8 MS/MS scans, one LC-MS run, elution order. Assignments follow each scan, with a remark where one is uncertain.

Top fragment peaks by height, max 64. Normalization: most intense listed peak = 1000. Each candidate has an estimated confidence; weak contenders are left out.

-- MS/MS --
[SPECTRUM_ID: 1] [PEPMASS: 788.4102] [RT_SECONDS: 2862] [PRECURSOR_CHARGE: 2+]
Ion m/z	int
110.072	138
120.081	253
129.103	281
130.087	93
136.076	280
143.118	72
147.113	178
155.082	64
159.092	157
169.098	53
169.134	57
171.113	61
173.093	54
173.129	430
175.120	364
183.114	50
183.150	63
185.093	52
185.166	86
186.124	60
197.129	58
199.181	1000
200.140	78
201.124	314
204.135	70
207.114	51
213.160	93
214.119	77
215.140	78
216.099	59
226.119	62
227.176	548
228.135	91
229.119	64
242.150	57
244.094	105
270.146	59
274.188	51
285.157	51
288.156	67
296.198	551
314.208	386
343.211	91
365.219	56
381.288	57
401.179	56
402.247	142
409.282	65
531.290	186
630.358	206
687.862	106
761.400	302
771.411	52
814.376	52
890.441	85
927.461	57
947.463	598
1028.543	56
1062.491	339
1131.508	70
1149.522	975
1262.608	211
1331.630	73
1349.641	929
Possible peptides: unknown

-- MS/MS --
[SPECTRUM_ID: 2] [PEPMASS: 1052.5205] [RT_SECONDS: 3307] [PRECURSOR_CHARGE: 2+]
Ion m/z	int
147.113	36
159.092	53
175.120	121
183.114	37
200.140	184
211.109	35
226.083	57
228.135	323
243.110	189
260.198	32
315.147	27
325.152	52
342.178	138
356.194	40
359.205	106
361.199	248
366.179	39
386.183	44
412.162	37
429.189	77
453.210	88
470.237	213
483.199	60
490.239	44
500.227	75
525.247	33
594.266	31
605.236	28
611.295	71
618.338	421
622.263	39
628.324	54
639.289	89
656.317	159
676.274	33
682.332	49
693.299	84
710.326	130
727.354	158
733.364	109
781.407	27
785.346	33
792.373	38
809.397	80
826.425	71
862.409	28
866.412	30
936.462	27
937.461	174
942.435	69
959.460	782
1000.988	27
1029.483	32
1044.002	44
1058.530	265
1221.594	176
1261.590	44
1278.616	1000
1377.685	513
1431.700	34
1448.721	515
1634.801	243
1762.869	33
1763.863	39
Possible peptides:
- NLNQWAVGYVPEDKEWR (medium, 75%)
Explained peaks: immonium W = 159.092; y1 = 175.120; a2 = 200.140; b2-NH3 = 211.109; b2 = 228.135; internal-NQ = 243.110; internal-QW = 315.147; b3-NH3 = 325.152; b3 = 342.178; internal-LNQ = 356.194; y2 = 361.199; internal-QWA = 386.183; internal-NQW = 429.189; b4-NH3 = 453.210; b4 = 470.237; y3 = 490.239; internal-NQWA = 500.227; y9(2+) = 611.295; y4 = 618.338; a5 = 628.324; b5-NH3 = 639.289; b5 = 656.317; b6-NH3 = 710.326; b6 = 727.354; y5 = 733.364; internal-PEDKEW = 785.346; b7-NH3 = 809.397; b7 = 826.425; y6 = 862.409; b8-NH3 = 866.412; y7-NH3 = 942.435; y7 = 959.460; b9-NH3 = 1029.483; prec-NH3(2+) = 1044.002; y8 = 1058.530; y9 = 1221.594; y10-NH3 = 1261.590; y10 = 1278.616; y11 = 1377.685; y12-NH3 = 1431.700; y12 = 1448.721; y13 = 1634.801; y14 = 1762.869; y14 isotope = 1763.863

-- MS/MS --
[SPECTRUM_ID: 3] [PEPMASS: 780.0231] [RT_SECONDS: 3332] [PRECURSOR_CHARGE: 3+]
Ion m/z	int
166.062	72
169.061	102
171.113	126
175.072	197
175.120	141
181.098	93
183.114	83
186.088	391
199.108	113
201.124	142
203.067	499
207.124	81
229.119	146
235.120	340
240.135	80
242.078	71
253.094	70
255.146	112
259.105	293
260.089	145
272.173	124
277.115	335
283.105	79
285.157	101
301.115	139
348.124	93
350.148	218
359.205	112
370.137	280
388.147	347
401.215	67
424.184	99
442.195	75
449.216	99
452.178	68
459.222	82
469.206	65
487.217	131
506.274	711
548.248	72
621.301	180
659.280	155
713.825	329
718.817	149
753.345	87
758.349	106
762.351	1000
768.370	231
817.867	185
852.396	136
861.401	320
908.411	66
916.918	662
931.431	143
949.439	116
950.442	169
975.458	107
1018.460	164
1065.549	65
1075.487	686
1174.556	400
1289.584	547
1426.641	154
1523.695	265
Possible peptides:
- SN(+0.98)GQVEPTPHDVGSYFDFSPR at M+1 (fairly high, 90%)
Intensity explained: 81%
Bonds covered: 18 of 20
Explained peaks: internal-PT-CO = 171.113; a2 = 175.072; y1 = 175.120; internal-PT-H2O = 181.098; internal-GQ = 186.088; internal-PT = 199.108; internal-VE-CO = 201.124; b2 = 203.067; internal-PH-CO = 207.124; internal-VE = 229.119; internal-PH = 235.120; b3-H2O = 242.078; internal-HD = 253.094; y2-NH3 = 255.146; b3 = 260.089; y2 = 272.173; internal-GQV = 285.157; internal-N(+0.98)GQ = 301.115; internal-PHD = 350.148; y3 = 359.205; b4-H2O = 370.137; b4 = 388.147; internal-PHDV = 449.216; a5 = 459.222; b5-H2O = 469.206; b5 = 487.217; y4 = 506.274; internal-PTPHD = 548.248; y5 = 621.301; y12(2+) = 713.825; y13-H2O(2+) = 753.345; y13(2+) = 762.351; y6 = 768.370; y15-H2O(2+) = 852.396; y15(2+) = 861.401; y16-H2O(2+) = 916.918; y7 = 931.431; y17(2+) = 975.458; y8 = 1018.460; y9 = 1075.487; y10 = 1174.556; y11 = 1289.584; y12 = 1426.641; y13 = 1523.695

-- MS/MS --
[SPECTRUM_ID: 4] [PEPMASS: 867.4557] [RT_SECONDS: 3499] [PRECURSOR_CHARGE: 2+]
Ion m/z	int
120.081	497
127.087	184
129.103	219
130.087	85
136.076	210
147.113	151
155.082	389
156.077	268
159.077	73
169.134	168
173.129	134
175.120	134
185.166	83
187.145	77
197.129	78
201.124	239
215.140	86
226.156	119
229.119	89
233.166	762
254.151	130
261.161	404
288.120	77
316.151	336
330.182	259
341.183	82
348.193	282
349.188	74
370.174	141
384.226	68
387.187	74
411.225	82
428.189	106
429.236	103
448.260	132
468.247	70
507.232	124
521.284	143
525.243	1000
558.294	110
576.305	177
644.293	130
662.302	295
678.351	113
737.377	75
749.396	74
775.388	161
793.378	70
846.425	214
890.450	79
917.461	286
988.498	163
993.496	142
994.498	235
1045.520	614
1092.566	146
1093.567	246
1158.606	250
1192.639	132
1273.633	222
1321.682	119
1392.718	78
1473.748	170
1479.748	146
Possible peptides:
- GPVSAEVVSLDTEGMLK at M+2 (fairly high, 90%)
Intensity explained: 20%
Bonds covered: 9 of 16
Explained peaks: a2 = 127.087; y1-H2O = 129.103; y1-NH3 = 130.087; y1 = 147.113; b2 = 155.082; a3 = 226.156; b3 = 254.151; b4 = 341.183; y4 = 448.260; y6 = 678.351; y7 = 793.378; y9 = 993.496; y9 isotope = 994.498; y10 = 1092.566; y10 isotope = 1093.567

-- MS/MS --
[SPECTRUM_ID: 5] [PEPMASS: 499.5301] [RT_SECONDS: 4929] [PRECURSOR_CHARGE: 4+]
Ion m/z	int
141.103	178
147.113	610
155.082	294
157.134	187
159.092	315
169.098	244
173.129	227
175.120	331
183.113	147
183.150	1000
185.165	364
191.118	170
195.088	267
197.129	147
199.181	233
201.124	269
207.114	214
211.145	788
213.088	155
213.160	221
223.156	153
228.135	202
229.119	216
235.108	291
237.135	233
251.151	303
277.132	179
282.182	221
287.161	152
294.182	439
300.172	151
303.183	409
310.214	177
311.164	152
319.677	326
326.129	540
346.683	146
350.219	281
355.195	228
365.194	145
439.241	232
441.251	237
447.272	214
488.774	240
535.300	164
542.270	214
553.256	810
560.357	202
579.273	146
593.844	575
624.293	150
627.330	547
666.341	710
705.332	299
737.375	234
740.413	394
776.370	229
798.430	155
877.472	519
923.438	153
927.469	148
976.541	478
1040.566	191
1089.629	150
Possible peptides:
- MGHINLAAPIVHIWFFK at M+1 (high, 99%)
Intensity explained: 45%
Bonds covered: 13 of 16
Explained peaks: y1 = 147.113; immonium W = 159.092; b5(2+) = 277.132; internal-API = 282.182; y2 = 294.182; internal-PIV = 310.214; b3 = 326.129; internal-IVH = 350.219; internal-HIN = 365.194; y6(2+) = 439.241; y3 = 441.251; internal-PIVH = 447.272; y7(2+) = 488.774; b5 = 553.256; internal-PIVHI = 560.357; y9(2+) = 593.844; y4 = 627.330; b6 = 666.341; b7 = 737.375; y5 = 740.413; y6 = 877.472; y7 = 976.541; y8 = 1089.629

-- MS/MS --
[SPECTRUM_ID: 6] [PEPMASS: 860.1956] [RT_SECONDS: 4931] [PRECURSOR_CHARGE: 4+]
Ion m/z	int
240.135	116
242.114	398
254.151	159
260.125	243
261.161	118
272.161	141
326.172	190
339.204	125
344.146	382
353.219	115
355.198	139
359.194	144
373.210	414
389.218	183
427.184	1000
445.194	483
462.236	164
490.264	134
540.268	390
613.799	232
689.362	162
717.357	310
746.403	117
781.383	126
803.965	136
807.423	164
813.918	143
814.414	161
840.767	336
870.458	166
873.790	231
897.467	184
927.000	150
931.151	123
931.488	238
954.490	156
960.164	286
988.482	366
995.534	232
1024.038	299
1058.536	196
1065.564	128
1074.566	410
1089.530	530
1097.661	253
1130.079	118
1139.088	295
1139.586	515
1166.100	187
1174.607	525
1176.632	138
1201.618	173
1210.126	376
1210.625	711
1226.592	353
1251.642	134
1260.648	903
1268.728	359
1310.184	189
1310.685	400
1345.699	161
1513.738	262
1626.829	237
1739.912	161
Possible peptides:
- DVETISTAVTAAETGHLILSSLHTNNAAQTVDR at M+2 (high, 99%)
Intensity explained: 83%
Bonds covered: 23 of 32
Explained peaks: internal-STA-H2O = 242.114; internal-TAV-H2O = 254.151; internal-STA = 260.125; internal-TAV = 272.161; b3 = 344.146; internal-STAV = 359.194; internal-ISTA = 373.210; y3 = 389.218; b4-H2O = 427.184; b4 = 445.194; y4 = 490.264; b5-H2O = 540.268; y11(2+) = 613.799; y6 = 689.362; y15(2+) = 813.918; y15(2+) isotope = 814.414; y24(3+) = 840.767; y16(2+) = 870.458; y25(3+) = 873.790; y26(3+) = 897.467; y17(2+) = 927.000; y27(3+) = 931.151; y27(3+) isotope = 931.488; y28(3+) = 960.164; y9 = 988.482; y18(2+) = 995.534; y19(2+) = 1024.038; y20-H2O(2+) = 1065.564; y20(2+) = 1074.566; y10 = 1089.530; y21-H2O(2+) = 1130.079; y21(2+) = 1139.088; y21(2+) isotope = 1139.586; y22-NH3(2+) = 1166.100; y22(2+) = 1174.607; y23-NH3(2+) = 1201.618; y23(2+) = 1210.126; y23(2+) isotope = 1210.625; y11 = 1226.592; y24-H2O(2+) = 1251.642; y24(2+) = 1260.648; y25(2+) = 1310.184; y25(2+) isotope = 1310.685; y26(2+) = 1345.699; y14 = 1513.738; y15 = 1626.829; y16 = 1739.912

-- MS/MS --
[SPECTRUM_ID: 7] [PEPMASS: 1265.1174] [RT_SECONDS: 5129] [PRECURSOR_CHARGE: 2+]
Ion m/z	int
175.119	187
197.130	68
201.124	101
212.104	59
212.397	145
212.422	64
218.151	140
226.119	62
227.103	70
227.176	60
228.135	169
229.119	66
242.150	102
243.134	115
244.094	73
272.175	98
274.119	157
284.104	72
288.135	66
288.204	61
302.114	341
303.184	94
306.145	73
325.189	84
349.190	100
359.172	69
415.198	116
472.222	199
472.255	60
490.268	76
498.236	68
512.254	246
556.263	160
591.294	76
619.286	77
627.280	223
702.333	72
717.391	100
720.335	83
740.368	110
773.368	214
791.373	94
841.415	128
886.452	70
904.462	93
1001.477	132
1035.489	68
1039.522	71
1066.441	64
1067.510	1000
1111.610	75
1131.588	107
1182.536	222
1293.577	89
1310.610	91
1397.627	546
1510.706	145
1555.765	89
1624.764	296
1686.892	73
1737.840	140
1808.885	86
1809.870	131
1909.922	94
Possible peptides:
- DWLGFTALNISQDPETLDYMAK at M+1 (high, 99%)
Intensity explained: 75%
Bonds covered: 18 of 21
Explained peaks: y2-NH3 = 201.124; y2 = 218.151; internal-PE = 227.103; internal-LN = 228.135; internal-LD = 229.119; internal-QD = 244.094; a2 = 274.119; b2-H2O = 284.104; internal-GFT-H2O = 288.135; b2 = 302.114; internal-GFT = 306.145; y3 = 349.190; b3 = 415.198; b4 = 472.222; y4 = 512.254; internal-PETLD = 556.263; a5 = 591.294; b5 = 619.286; y5 = 627.280; b6-H2O = 702.333; b6 = 720.335; y6 = 740.368; b7-H2O = 773.368; b7 = 791.373; y7 = 841.415; b8-H2O = 886.452; b8 = 904.462; b9-NH3 = 1001.477; y9 = 1067.510; b10 = 1131.588; y10 = 1182.536; y11-NH3 = 1293.577; y11 = 1310.610; y12 = 1397.627; y13 = 1510.706; y14 = 1624.764; y15 = 1737.840; y16 = 1808.885; y17 = 1909.922

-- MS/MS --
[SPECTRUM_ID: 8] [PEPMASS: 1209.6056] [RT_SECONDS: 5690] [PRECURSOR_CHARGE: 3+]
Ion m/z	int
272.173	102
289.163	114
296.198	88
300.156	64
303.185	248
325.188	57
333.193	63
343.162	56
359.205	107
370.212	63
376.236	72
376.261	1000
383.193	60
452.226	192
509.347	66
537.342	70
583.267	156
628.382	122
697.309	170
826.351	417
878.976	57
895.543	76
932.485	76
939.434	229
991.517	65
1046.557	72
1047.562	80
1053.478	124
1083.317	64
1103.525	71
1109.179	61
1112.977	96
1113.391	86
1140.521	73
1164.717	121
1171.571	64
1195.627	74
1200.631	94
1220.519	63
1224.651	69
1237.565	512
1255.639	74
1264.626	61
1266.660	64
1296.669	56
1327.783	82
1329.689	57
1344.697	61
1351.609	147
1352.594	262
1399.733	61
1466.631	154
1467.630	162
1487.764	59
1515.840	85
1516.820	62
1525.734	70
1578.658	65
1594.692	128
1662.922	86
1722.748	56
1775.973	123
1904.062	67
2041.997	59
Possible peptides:
- GKFPVVGPILGVYGMFLQQQDNPSNIENMYNR at M+1 (low, 60%)
- GKFPVVGPILGVYGMFLQ(+0.98)QQDNPSNIENMYNR (very low, 15%)
- GKFPVVGPILGVYGMFLQQ(+0.98)QDNPSNIENMYNR (very low, 10%)
Explained peaks (first sequence): y2 = 289.163; internal-PVV = 296.198; b3 = 333.193; internal-LQQ = 370.212; y3 = 452.226; y4 = 583.267; b6 = 628.382; y5 = 697.309; y6 = 826.351; b9 = 895.543; y7 = 939.434; y8 = 1053.478; y9 = 1140.521; b12 = 1164.717; y10 = 1237.565; b13 = 1327.783; y11 = 1351.609; y12 = 1466.631; y12 isotope = 1467.630; b15 = 1515.840; y13 = 1594.692; b16 = 1662.922; y14 = 1722.748; b18 = 1904.062

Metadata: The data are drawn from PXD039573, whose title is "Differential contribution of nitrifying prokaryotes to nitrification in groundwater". Sample details: material: groundwater filter biomass (0.2 µm); setting: karstic carbonate rock aquifer groundwater; extract: phenol-chloroform protein extract, in-gel tryptic digest. Protein cleavage by trypsin. Mass spectrometer: Q Exactive HF. Fragmentation method: HCD.